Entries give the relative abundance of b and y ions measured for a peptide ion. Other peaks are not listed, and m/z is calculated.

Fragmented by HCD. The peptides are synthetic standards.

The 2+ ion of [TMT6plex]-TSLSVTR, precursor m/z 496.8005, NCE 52
m/z 662.3832, intensità 60 [y6];
m/z 618.3660, intensità 430 [b4];
m/z 575.3511, intensità 40 [y5];
m/z 531.3340, intensità 500 [b3];
m/z 462.2671, intensità 80 [y4];
m/z 418.2499, intensità 710 [b2];
m/z 375.2350, intensità 60 [y3];
m/z 331.2179, intensità 290 [b1];
m/z 276.1666, intensità 140 [y2];
m/z 175.1190, intensità 1000 [y1]

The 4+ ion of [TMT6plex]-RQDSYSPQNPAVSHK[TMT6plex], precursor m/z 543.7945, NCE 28
m/z 1305.6385, intensità 10 [b9];
m/z 1191.5956, intensità 10 [b8];
m/z 981.5679, intensità 10 [y7];
m/z 966.4843, intensità 30 [b6];
m/z 867.5250, intensità 60 [y6];
m/z 830.4180, intensità 60 [b13²⁺];
m/z 786.9020, intensità 70 [b12²⁺];
m/z 772.4069, intensità 40 [y12²⁺];
m/z 770.4722, intensità 40 [y5];
m/z 737.3678, intensità 330 [b11²⁺];
m/z 701.8492, intensità 60 [b10²⁺];
m/z 699.4351, intensità 260 [y4];
m/z 653.3229, intensità 1000 [b9²⁺];
m/z 647.3593, intensità 20 [y10²⁺];
m/z 629.3568, intensità 30 [b3];
m/z 603.8433, intensità 50 [y9²⁺];
m/z 600.3667, intensità 480 [y3];
m/z 596.3014, intensità 420 [b8²⁺];
m/z 532.2722, intensità 30 [b7²⁺];
m/z 513.3347, intensità 220 [y2];
m/z 491.2876, intensità 20 [y7²⁺];
m/z 483.7458, intensità 260 [b6²⁺];
m/z 440.2297, intensità 30 [b5²⁺];
m/z 434.2661, intensità 100 [y6²⁺];
m/z 402.8979, intensità 10 [y9³⁺];
m/z 385.7397, intensità 10 [y5²⁺];
m/z 376.2757, intensità 250 [y1];
m/z 358.6981, intensità 20 [b4²⁺];
m/z 350.2212, intensità 70 [y4²⁺];
m/z 315.1821, intensità 200 [b3²⁺];
m/z 300.6870, intensità 170 [y3²⁺];
m/z 257.6686, intensità 40 [b2²⁺];
m/z 257.1710, intensità 160 [y2²⁺]

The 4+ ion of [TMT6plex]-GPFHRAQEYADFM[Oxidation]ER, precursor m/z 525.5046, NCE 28
m/z 824.9071, intensità 20 [b12²⁺];
m/z 784.8492, intensità 10 [y12²⁺];
m/z 784.3294, intensità 150 [y6];
m/z 751.3729, intensità 200 [b11²⁺];
m/z 713.2923, intensità 300 [y5];
m/z 693.8594, intensità 100 [b10²⁺];
m/z 658.3409, intensità 410 [b9²⁺];
m/z 598.2654, intensità 190 [y4];
m/z 576.8092, intensità 1000 [b8²⁺];
m/z 531.3129, intensità 40 [b3];
m/z 512.2879, intensità 180 [b7²⁺];
m/z 501.2510, intensità 270 [b11³⁺];
m/z 462.9087, intensità 80 [b10³⁺];
m/z 451.1969, intensità 170 [y3];
m/z 448.2586, intensità 20 [b6²⁺];
m/z 439.2297, intensità 280 [b9³⁺];
m/z 412.7401, intensità 30 [b5²⁺];
m/z 392.6683, intensità 30 [y6²⁺];
m/z 384.8752, intensità 460 [b8³⁺];
m/z 357.1498, intensità 50 [y5²⁺];
m/z 341.8611, intensità 70 [b7³⁺];
m/z 334.6895, intensità 10 [b4²⁺];
m/z 304.1616, intensità 70 [y2];
m/z 299.6363, intensità 120 [y4²⁺];
m/z 287.1917, intensità 40 [b1];
m/z 175.1190, intensità 60 [y1]

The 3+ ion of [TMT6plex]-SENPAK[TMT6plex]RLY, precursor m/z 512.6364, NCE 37
m/z 1219.6996, intensità 41 [y8];
m/z 976.6141, intensità 68 [y6];
m/z 808.5242, intensità 27 [y4];
m/z 728.3776, intensità 82 [b5];
m/z 610.3535, intensità 96 [y8²⁺];
m/z 560.2878, intensità 1000 [b3];
m/z 545.8322, intensità 384 [y7²⁺];
m/z 543.3214, intensità 301 [b6²⁺];
m/z 488.8107, intensità 247 [y6²⁺];
m/z 451.2664, intensità 55 [y3];
m/z 446.2448, intensità 452 [b2];
m/z 440.2843, intensità 14 [y5²⁺];
m/z 317.2022, intensità 110 [b1];
m/z 295.1652, intensità 55 [y2];
m/z 182.0812, intensità 68 [y1]

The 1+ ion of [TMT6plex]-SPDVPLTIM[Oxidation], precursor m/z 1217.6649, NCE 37
m/z 939.5349, intensità 40 [b7];
m/z 838.4872, intensità 60 [b6];
m/z 725.4031, intensità 60 [b5];
m/z 628.3503, intensità 250 [b4];
m/z 590.3218, intensità 20 [y5];
m/z 529.2819, intensità 1000 [b3];
m/z 317.2022, intensità 170 [b1];
m/z 279.1373, intensità 20 [y2];
m/z 166.0532, intensità 40 [y1]

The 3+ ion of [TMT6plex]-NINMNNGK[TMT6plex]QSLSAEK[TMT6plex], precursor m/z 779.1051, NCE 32
m/z 940.0090, intensità 1000 [y13²⁺];
m/z 780.4219, intensità 1000 [b10²⁺];
m/z 736.9058, intensità 1000 [b9²⁺];
m/z 663.3875, intensità 1000 [y4]

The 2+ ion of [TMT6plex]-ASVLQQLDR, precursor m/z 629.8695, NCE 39
m/z 1084.6200, intensità 100 [b8];
m/z 969.5930, intensità 20 [b7];
m/z 958.5316, intensità 130 [y8];
m/z 871.4996, intensità 40 [y7];
m/z 856.5090, intensità 120 [b6];
m/z 772.4312, intensità 70 [y6];
m/z 728.4504, intensità 260 [b5];
m/z 659.3471, intensità 50 [y5];
m/z 600.3918, intensità 450 [b4];
m/z 531.2885, intensità 50 [y4];
m/z 487.3078, intensità 560 [b3];
m/z 403.2299, intensità 50 [y3];
m/z 388.2393, intensità 290 [b2];
m/z 301.2073, intensità 230 [b1];
m/z 290.1459, intensità 60 [y2];
m/z 175.1190, intensità 1000 [y1]

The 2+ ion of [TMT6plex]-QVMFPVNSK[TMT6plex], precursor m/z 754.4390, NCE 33
m/z 1150.6492, intensità 210 [y8];
m/z 1051.5808, intensità 250 [y7];
m/z 1045.5702, intensità 80 [b7];
m/z 931.5273, intensità 110 [b6];
m/z 920.5403, intensità 330 [y6];
m/z 773.4719, intensità 1000 [y5];
m/z 735.4061, intensità 670 [b4];
m/z 676.4191, intensità 70 [y4];
m/z 588.3377, intensità 650 [b3];
m/z 577.3507, intensità 240 [y3];
m/z 463.3078, intensità 130 [y2];
m/z 457.2972, intensità 400 [b2];
m/z 387.2396, intensità 40 [y5²⁺];
m/z 376.2757, intensità 250 [y1];
m/z 358.2288, intensità 550 [b1]

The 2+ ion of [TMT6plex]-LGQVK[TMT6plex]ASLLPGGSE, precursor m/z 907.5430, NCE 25
m/z 1368.8979, intensità 100 [b9];
m/z 1255.8138, intensità 30 [b8];
m/z 1055.6978, intensità 10 [b6];
m/z 984.6606, intensità 10 [b5];
m/z 834.0164, intensità 120 [b13²⁺];
m/z 790.5004, intensità 80 [b12²⁺];
m/z 761.9897, intensità 60 [b11²⁺];
m/z 733.4789, intensità 30 [b10²⁺];
m/z 684.9526, intensità 1000 [b9²⁺];
m/z 628.4105, intensità 170 [b8²⁺];
m/z 627.4027, intensità 20 [b4];
m/z 571.8685, intensità 30 [b7²⁺];
m/z 559.2722, intensità 90 [y6];
m/z 446.1881, intensità 740 [y5];
m/z 343.2543, intensità 50 [b1]

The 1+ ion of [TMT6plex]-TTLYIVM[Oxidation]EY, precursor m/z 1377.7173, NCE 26
m/z 1196.6434, intensità 340 [b8];
m/z 1067.6008, intensità 260 [b7];
m/z 946.4590, intensità 10 [y7];
m/z 920.5654, intensità 970 [b6];
m/z 833.3749, intensità 20 [y6];
m/z 821.4970, intensità 1000 [b5];
m/z 708.4130, intensità 640 [b4];
m/z 557.2276, intensità 20 [y4];
m/z 545.3496, intensità 250 [b3];
m/z 458.1591, intensità 30 [y3];
m/z 432.2656, intensità 80 [b2];
m/z 331.2179, intensità 40 [b1]

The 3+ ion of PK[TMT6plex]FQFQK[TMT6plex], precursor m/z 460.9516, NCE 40
m/z 926.5297, intensità 20 [y5];
m/z 779.4613, intensità 40 [y4];
m/z 730.4449, intensità 70 [b4];
m/z 651.4027, intensità 530 [y3];
m/z 602.3864, intensità 210 [b3];
m/z 504.3343, intensità 540 [y2];
m/z 455.3179, intensità 750 [b2];
m/z 376.2757, intensità 1000 [y1];
m/z 365.7261, intensità 50 [b4²⁺];
m/z 301.6968, intensità 60 [b3²⁺];
m/z 228.1626, intensità 50 [b2²⁺]

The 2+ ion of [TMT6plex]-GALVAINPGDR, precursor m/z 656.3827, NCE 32
m/z 1137.6465, intensità 400 [b10];
m/z 1025.5739, intensità 110 [y10];
m/z 1022.6196, intensità 20 [b9];
m/z 954.5367, intensità 200 [y9];
m/z 868.5453, intensità 700 [b7];
m/z 841.4526, intensità 280 [y8];
m/z 754.5024, intensità 480 [b6];
m/z 742.3842, intensità 370 [y7];
m/z 671.3471, intensità 120 [y6];
m/z 641.4184, intensità 690 [b5];
m/z 570.3813, intensità 510 [b4];
m/z 558.2631, intensità 130 [y5];
m/z 471.3128, intensità 430 [b3];
m/z 444.2201, intensità 310 [y4];
m/z 358.2288, intensità 300 [b2];
m/z 347.1674, intensità 10 [y3];
m/z 290.1459, intensità 30 [y2];
m/z 287.1917, intensità 130 [b1];
m/z 175.1190, intensità 1000 [y1]

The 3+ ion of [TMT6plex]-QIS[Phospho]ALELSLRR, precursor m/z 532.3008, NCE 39
m/z 886.5469, intensità 30 [y7];
m/z 773.4628, intensità 70 [y6];
m/z 644.4202, intensità 150 [y5];
m/z 531.3362, intensità 250 [y4];
m/z 479.2956, intensità 80 [y8²⁺];
m/z 471.3128, intensità 270 [b2];
m/z 444.3041, intensità 70 [y3];
m/z 443.7771, intensità 30 [y7²⁺];
m/z 387.2350, intensità 110 [y6²⁺];
m/z 358.2288, intensità 470 [b1];
m/z 331.2201, intensità 60 [y2];
m/z 322.7137, intensità 710 [y5²⁺];
m/z 266.1717, intensità 90 [y4²⁺];
m/z 222.6557, intensità 50 [y3²⁺];
m/z 175.1190, intensità 1000 [y1];
m/z 166.1137, intensità 10 [y2²⁺]

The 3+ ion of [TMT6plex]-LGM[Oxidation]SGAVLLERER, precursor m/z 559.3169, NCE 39
m/z 861.4702, intensità 71 [b7];
m/z 815.4734, intensità 143 [y6];
m/z 762.4017, intensità 286 [b6];
m/z 702.3893, intensità 214 [y5];
m/z 691.3646, intensità 143 [b5];
m/z 589.3052, intensità 143 [y4];
m/z 565.3198, intensità 500 [y10²⁺];
m/z 547.3112, intensità 143 [b3];
m/z 521.8038, intensità 786 [y9²⁺];
m/z 493.2931, intensità 71 [y8²⁺];
m/z 460.2627, intensità 143 [y3];
m/z 457.7745, intensità 143 [y7²⁺];
m/z 408.2403, intensità 214 [y6²⁺];
m/z 400.2757, intensità 214 [b2];
m/z 351.6983, intensità 143 [y5²⁺];
m/z 343.2543, intensità 214 [b1];
m/z 304.1616, intensità 214 [y2];
m/z 230.6350, intensità 500 [y3²⁺];
m/z 175.1190, intensità 1000 [y1]